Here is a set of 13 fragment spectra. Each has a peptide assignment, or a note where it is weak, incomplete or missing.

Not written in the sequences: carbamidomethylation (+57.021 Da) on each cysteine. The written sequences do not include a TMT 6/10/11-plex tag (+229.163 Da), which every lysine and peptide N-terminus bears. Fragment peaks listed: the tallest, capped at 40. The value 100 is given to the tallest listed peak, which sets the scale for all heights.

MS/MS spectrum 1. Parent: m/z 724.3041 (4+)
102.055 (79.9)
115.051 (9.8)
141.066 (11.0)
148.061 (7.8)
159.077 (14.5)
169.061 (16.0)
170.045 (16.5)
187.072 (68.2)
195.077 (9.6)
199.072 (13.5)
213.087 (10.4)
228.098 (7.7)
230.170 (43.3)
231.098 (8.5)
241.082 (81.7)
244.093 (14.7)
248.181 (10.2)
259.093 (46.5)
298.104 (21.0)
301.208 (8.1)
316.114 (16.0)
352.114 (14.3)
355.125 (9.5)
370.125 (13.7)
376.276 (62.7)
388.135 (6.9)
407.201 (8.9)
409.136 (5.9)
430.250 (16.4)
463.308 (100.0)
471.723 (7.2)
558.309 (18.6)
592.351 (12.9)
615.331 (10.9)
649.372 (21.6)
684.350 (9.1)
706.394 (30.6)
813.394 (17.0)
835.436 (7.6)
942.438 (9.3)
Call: AEQGS[+79.9663]EEEGEGEEEEEEGGESK as its M+2 isotope
Reliability: 99%
Species: Homo sapiens
Precursor neutral mass: 2893.187 Da (M+2 peak)
Matched peaks: [(102.055, "Imm-E"), (230.170, "intact tag"), (244.093, "int. GEG"), (298.104, "int. EEG-H2O"), (301.208, "b1"), (316.114, "int. EEG"), (370.125, "int. EEE-H2O"), (376.276, "y1"), (388.135, "int. EEE"), (430.250, "b2"), (463.308, "y2"), (558.309, "b3"), (592.351, "y3"), (615.331, "b4"), (649.372, "y4"), (684.350, "b5-H3PO4"), (706.394, "y5"), (813.394, "b6-H3PO4"), (835.436, "y6"), (942.438, "b7-H3PO4")]

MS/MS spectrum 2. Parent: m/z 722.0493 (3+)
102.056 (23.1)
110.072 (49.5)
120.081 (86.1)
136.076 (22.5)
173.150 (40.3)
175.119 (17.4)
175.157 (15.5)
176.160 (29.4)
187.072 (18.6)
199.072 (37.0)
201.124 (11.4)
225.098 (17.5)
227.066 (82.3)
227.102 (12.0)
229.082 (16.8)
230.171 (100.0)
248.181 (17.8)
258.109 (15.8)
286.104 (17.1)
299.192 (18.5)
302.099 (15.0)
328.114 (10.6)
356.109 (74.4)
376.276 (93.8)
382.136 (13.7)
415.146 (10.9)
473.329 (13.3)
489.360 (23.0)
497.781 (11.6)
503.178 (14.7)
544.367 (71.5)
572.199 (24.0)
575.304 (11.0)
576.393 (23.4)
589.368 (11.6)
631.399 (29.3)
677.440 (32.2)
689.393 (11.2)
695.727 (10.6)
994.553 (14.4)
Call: no reliable match
Precursor neutral mass: 2163.126 Da

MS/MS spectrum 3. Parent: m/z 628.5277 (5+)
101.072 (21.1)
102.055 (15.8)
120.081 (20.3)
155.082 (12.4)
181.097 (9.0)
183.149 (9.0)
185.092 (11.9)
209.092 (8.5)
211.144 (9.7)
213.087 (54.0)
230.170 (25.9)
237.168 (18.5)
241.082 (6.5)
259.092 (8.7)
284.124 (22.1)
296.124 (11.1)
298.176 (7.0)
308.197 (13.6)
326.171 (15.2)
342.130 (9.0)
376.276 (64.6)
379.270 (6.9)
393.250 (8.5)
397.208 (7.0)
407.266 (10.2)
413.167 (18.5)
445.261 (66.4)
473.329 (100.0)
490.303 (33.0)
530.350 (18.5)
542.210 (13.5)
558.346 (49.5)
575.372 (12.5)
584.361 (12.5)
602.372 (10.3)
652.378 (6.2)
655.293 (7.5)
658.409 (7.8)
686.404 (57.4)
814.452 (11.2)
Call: none found
Precursor neutral mass: 3137.602 Da

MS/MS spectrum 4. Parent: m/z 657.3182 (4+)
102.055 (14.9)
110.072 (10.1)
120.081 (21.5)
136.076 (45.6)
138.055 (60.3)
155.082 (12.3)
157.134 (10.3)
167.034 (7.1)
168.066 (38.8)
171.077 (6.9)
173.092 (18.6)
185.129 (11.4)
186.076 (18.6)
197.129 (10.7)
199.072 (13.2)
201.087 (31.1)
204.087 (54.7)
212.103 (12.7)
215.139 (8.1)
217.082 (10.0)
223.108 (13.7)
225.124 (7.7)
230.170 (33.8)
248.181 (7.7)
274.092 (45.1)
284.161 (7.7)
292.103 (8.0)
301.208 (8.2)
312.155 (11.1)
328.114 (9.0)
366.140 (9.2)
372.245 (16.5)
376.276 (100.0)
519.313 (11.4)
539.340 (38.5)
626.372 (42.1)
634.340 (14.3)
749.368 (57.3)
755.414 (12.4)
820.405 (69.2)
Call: AAFDDAIAELDTLS[+79.9663]EESYK
Reliability: 70%
Alternatives: AAFDDAIAELDT[+79.9663]LSEESYK [30%]
Species: Homo sapiens
Precursor neutral mass: 2625.244 Da
Matched peaks, taking the likeliest candidate: [(102.055, "Imm-E"), (120.081, "Imm-F"), (136.076, "Imm-Y"), (157.134, "int. AI-CO"), (173.092, "int. AE-CO"), (185.129, "int. AI"), (197.129, "int. TL-H2O"), (199.072, "int. DT-H2O"), (201.087, "int. AE"), (215.139, "int. TL"), (217.082, "int. DT"), (230.170, "intact tag"), (301.208, "b1"), (372.245, "b2"), (376.276, "y1"), (519.313, "b3"), (539.340, "y2"), (626.372, "y3"), (634.340, "b4"), (749.368, "b5"), (755.414, "y4"), (820.405, "b6")]

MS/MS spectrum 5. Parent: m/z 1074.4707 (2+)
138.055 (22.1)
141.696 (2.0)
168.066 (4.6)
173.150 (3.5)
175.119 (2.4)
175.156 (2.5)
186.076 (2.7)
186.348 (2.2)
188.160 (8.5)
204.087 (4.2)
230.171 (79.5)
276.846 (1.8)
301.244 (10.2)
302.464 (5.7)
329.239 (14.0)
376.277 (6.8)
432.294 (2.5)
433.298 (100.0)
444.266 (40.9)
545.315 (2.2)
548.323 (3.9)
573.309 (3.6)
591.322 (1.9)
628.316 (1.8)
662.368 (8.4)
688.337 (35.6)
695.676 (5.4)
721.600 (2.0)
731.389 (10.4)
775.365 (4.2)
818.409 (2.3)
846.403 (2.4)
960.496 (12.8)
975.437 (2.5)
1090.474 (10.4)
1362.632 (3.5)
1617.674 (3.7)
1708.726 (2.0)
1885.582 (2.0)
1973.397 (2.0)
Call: VDEDSAEDTQS[+79.9663]NDGK
Reliability: 90%
Alternatives: VDEDSAEDT[+79.9663]QSNDGK [10%]
Species: Homo sapiens
Precursor neutral mass: 2146.927 Da
Matched peaks, taking the likeliest candidate: [(230.171, "intact tag"), (301.244, "a1"), (329.239, "b1"), (376.277, "y1"), (433.298, "y2"), (444.266, "b2"), (545.315, "a3"), (548.323, "y3"), (573.309, "b3"), (662.368, "y4"), (688.337, "b4"), (731.389, "y5-H3PO4"), (775.365, "b5"), (818.409, "a6"), (846.403, "b6"), (960.496, "y7-H3PO4"), (975.437, "b7"), (1090.474, "b8"), (1362.632, "y11-H3PO4"), (1617.674, "b13-H3PO4")]

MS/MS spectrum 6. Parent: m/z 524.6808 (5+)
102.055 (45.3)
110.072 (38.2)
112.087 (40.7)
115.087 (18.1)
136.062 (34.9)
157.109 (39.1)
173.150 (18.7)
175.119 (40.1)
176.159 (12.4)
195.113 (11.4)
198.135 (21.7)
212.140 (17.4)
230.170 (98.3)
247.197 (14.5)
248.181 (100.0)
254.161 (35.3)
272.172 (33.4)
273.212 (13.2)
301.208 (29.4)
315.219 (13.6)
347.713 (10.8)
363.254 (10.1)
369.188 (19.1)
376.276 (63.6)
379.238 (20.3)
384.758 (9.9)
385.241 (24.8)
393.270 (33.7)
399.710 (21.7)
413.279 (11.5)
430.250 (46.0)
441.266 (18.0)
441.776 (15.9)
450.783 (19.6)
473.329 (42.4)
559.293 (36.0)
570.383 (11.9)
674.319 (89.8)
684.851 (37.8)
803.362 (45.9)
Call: AEEDEILNRS[+79.9663]PRN[+0.9840]RKPR
Reliability: 70%
Alternatives: AEEDEILN[+0.9840]RS[+79.9663]PRNRKPR [15%]
Species: Homo sapiens
Precursor neutral mass: 2618.368 Da
Matched peaks, taking the likeliest candidate: [(102.055, "Imm-E"), (112.087, "Imm-R-NH3"), (157.109, "y1-H2O"), (175.119, "y1"), (230.170, "intact tag"), (254.161, "y2-H2O"), (272.172, "y2"), (273.212, "a1"), (301.208, "b1"), (315.219, "y3^2+"), (369.188, "int. PRN[+0.9840]"), (384.758, "y4-NH3^2+"), (385.241, "y7^3+"), (393.270, "y4^2+"), (430.250, "b2"), (450.783, "y5^2+"), (559.293, "b3"), (674.319, "b4"), (684.851, "b10-H3PO4^2+"), (803.362, "b5")]

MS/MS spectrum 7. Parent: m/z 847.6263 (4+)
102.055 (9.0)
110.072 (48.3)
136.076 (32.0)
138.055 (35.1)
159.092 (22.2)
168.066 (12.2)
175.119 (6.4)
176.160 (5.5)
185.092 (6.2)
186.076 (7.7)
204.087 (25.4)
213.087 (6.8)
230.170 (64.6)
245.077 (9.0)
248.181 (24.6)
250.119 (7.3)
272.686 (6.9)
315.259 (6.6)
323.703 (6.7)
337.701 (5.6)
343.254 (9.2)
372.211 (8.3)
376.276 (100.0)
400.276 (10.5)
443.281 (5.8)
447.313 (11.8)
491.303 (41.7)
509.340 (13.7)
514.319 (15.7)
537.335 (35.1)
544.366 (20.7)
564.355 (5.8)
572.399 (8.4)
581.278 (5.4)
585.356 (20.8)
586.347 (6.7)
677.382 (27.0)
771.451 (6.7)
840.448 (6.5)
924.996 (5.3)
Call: no peptide assigned
Precursor neutral mass: 3386.476 Da

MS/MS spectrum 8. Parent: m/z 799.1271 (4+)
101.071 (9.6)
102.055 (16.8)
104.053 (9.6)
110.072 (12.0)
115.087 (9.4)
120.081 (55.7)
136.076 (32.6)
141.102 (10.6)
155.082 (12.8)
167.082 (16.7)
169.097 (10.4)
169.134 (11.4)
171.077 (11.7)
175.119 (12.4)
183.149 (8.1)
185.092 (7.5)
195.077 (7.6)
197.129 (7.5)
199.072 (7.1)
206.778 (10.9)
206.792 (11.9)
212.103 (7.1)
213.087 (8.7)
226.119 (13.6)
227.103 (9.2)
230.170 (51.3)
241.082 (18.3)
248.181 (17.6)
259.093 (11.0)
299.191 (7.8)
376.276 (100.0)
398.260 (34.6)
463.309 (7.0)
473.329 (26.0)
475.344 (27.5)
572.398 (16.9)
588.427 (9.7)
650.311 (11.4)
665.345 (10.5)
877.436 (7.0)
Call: no reliable match
Precursor neutral mass: 3192.479 Da

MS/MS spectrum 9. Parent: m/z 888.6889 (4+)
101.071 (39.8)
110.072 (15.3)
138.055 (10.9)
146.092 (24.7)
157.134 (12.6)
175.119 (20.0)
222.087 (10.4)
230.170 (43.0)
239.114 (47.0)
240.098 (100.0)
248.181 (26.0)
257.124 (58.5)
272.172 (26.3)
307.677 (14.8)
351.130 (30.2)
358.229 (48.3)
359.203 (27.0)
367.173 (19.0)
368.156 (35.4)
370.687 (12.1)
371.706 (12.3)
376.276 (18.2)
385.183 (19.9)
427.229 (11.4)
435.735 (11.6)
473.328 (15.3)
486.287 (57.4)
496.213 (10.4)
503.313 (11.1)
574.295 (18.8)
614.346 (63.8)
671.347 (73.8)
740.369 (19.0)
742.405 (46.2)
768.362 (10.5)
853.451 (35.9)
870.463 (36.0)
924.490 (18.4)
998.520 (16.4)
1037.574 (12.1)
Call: QQQQQQQQQQQQQQHSAVLALS[+79.9663]PSQSPR
Reliability: 99%
Species: Homo sapiens
Precursor neutral mass: 3550.726 Da
Matched peaks: [(101.071, "Imm-Q"), (110.072, "Imm-H"), (175.119, "y1"), (230.170, "intact tag"), (257.124, "int. QQ"), (272.172, "y2"), (358.229, "b1"), (359.203, "y3"), (370.687, "y7-H3PO4^2+"), (385.183, "int. QQQ"), (427.229, "y8-H3PO4^2+"), (486.287, "b2"), (574.295, "y5"), (614.346, "b3"), (671.347, "y6"), (740.369, "y7-H3PO4"), (742.405, "b4"), (870.463, "b5"), (924.490, "y9-H3PO4"), (998.520, "b6"), (1037.574, "y10-H3PO4")]

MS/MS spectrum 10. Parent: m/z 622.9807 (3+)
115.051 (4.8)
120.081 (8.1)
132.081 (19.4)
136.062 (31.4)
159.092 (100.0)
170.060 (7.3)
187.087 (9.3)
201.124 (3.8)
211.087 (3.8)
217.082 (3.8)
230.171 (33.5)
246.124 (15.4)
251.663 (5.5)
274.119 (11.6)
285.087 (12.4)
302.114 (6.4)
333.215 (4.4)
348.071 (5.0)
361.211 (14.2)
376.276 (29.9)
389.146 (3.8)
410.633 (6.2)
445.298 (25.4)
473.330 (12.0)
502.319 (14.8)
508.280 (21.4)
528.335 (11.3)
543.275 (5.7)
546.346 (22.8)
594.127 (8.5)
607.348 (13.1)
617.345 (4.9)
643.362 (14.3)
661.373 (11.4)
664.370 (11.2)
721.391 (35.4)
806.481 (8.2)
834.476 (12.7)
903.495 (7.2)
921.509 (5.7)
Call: MFVGGLSWDTS[+79.9663]K as its M+1 isotope
Reliability: 98%
Species: Homo sapiens
Precursor neutral mass: 1865.920 Da (M+1 peak)
Matched peaks: [(115.051, "int. GG"), (120.081, "Imm-F"), (159.092, "Imm-W"), (201.124, "int. LS"), (217.082, "int. DT"), (230.171, "intact tag"), (246.124, "int. SW-CO"), (274.119, "int. SW"), (302.114, "int. WD"), (333.215, "a1"), (361.211, "b1"), (376.276, "y1"), (389.146, "int. SWD"), (445.298, "y2-H3PO4"), (508.280, "b2"), (543.275, "y2"), (546.346, "y3-H3PO4"), (607.348, "b3"), (661.373, "y4-H3PO4"), (664.370, "b4"), (721.391, "b5"), (806.481, "a6"), (834.476, "b6"), (903.495, "b7-H2O"), (921.509, "b7")]

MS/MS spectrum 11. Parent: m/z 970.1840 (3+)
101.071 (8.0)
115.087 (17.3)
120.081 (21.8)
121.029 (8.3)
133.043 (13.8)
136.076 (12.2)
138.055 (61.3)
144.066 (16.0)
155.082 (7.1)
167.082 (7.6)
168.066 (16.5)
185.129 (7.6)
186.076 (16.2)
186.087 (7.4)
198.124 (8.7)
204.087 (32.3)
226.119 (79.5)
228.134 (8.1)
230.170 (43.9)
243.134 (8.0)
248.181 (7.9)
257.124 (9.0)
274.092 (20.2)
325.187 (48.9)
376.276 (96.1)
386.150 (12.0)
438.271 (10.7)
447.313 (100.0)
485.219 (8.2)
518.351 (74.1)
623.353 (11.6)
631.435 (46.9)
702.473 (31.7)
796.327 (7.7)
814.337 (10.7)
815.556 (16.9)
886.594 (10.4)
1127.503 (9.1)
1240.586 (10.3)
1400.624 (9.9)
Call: MS[+79.9663]ASQLEALCPQVINAALALAAK
Reliability: 60%
Alternatives: MSAS[+79.9663]QLEALCPQVINAALALAAK [40%]
Species: Homo sapiens
Precursor neutral mass: 2907.530 Da
Matched peaks, taking the likeliest candidate: [(101.071, "Imm-Q"), (133.043, "Imm-C(cam)"), (185.129, "int. AL"), (186.087, "int. NA"), (198.124, "int. PQ-CO"), (226.119, "int. PQ"), (228.134, "int. QV"), (230.170, "intact tag"), (243.134, "int. LE"), (257.124, "int. NAA"), (325.187, "int. PQV"), (376.276, "y1"), (386.150, "int. CPQ"), (438.271, "int. PQVI"), (447.313, "y2"), (485.219, "int. CPQV"), (518.351, "y3"), (623.353, "int. PQVINA"), (631.435, "y4"), (702.473, "y5"), (796.327, "b5-H2O"), (814.337, "b5"), (815.556, "y6"), (886.594, "y7"), (1127.503, "b8"), (1240.586, "b9"), (1400.624, "b10")]

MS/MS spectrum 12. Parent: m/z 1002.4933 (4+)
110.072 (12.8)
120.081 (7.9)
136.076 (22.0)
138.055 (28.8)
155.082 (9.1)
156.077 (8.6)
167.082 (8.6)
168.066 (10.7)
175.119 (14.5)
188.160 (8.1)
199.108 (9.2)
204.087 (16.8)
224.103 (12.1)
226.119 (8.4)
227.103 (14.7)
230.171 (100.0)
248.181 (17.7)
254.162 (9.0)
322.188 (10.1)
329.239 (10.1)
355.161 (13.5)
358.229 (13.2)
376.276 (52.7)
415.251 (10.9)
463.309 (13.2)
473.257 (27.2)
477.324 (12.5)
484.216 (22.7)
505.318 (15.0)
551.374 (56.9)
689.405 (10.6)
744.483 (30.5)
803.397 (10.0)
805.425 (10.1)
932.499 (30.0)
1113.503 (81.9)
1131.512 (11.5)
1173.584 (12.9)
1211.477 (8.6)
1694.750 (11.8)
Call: no reliable match
Precursor neutral mass: 4005.944 Da

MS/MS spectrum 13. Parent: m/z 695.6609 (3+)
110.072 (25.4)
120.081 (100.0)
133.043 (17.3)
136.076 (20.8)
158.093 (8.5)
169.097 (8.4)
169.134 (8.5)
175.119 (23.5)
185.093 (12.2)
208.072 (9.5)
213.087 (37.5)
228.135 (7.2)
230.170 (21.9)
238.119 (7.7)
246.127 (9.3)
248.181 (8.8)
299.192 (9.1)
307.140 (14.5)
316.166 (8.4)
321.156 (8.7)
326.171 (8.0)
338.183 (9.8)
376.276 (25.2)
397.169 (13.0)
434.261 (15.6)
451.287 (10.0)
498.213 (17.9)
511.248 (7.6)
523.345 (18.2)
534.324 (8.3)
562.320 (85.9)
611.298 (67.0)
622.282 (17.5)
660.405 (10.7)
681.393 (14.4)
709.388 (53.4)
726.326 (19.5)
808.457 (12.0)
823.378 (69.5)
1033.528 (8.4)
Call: GFQFVS[+79.9663]SSLPDICYR
Reliability: 45%
Alternatives: GFQFVSS[+79.9663]SLPDICYR [30%]; GFQFVSSS[+79.9663]LPDICYR [20%]
Species: Homo sapiens
Precursor neutral mass: 2083.961 Da
Matched peaks, taking the likeliest candidate: [(120.081, "Imm-F"), (133.043, "Imm-C(cam)"), (136.076, "Imm-Y"), (158.093, "y1-NH3"), (175.119, "y1"), (185.093, "int. PD-CO"), (213.087, "int. PD"), (230.170, "intact tag"), (321.156, "y2-NH3"), (326.171, "int. LPD"), (338.183, "y2"), (434.261, "b2"), (498.213, "y3"), (534.324, "a3"), (562.320, "b3"), (611.298, "y4"), (681.393, "a4"), (709.388, "b4"), (726.326, "y5"), (808.457, "b5"), (823.378, "y6")]

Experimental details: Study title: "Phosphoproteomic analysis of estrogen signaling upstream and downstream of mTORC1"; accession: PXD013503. The specimen is from Homo sapiens. The data come from Q Exactive.